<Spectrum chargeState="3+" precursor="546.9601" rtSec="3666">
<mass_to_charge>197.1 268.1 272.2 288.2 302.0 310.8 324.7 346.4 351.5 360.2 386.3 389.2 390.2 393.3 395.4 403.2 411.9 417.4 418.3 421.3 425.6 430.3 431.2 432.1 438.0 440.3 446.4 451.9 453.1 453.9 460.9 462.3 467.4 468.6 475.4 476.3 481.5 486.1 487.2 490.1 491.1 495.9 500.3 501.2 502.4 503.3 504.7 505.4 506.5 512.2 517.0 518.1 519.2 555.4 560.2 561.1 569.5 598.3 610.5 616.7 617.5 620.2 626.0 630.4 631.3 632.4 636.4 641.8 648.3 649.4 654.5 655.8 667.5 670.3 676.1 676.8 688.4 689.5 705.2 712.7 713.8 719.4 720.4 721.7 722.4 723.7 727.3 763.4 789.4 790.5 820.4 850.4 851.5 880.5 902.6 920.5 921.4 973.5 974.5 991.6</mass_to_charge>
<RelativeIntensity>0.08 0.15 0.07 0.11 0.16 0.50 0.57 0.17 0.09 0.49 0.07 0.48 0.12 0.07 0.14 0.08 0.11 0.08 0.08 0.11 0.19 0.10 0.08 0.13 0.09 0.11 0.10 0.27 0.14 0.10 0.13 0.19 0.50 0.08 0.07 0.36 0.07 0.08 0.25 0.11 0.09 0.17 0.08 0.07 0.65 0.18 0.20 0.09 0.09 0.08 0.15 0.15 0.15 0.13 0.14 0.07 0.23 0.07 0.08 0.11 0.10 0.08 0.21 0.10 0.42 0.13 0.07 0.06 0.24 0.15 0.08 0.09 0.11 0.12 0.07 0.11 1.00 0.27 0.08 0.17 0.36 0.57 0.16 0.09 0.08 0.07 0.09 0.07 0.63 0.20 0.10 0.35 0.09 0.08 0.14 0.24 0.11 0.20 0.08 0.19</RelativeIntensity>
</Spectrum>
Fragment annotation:
mz,ion
288.2,y2
389.2,y3
502.4,y4
631.3,y5
688.4,y6
789.4,y7
395.4,y7(2+)
920.5,y8
460.9,y8(2+)
991.6,y9
722.4,y13(2+)
197.1,b2
421.3,b4
268.1,b5(2+)
648.3,b6
324.7,b6(2+)
719.4,b7
360.2,b7(2+)
850.4,b8
476.3,b9(2+)
504.7,b10(2+)
569.5,b11(2+)
626.0,b12(2+)
386.3,y7-H2O(2+)
403.2,b4-H2O
467.4,b9-H2O(2+)
390.2,y3 isotope
503.3,y4 isotope
632.4,y5 isotope
689.5,y6 isotope
720.4,b7 isotope
790.5,y7 isotope
851.5,b8 isotope
921.4,y8 isotope
Call: PVSHNIAMTGEITLR
Estimated probability: 99%
Theoretical neutral mass: 1637.8559 Da
Mass error: +1.6 ppm
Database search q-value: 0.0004
Protein: Lon protease (lon, Q600B5)
Residues: 794-808
Protein's organism: Mesomycoplasma hyopneumoniae
Order not fixed by the main ion series: P1-V2, S3-H4, L14-R15

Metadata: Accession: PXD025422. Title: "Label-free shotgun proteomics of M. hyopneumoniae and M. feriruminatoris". The study's record names Mesomycoplasma hyopneumoniae 232 and Mycoplasma feriruminatoris. Experimental condition: strain: 232; material: cells; medium: Hayflick medium without glucose with 0.5% sodium pyruvate; time: 48 h growth. The proteins were cleaved with trypsin. MS2 spectra: CID, acquired on LTQ Orbitrap Velos. Fragment m/z values are accurate only to about 0.5.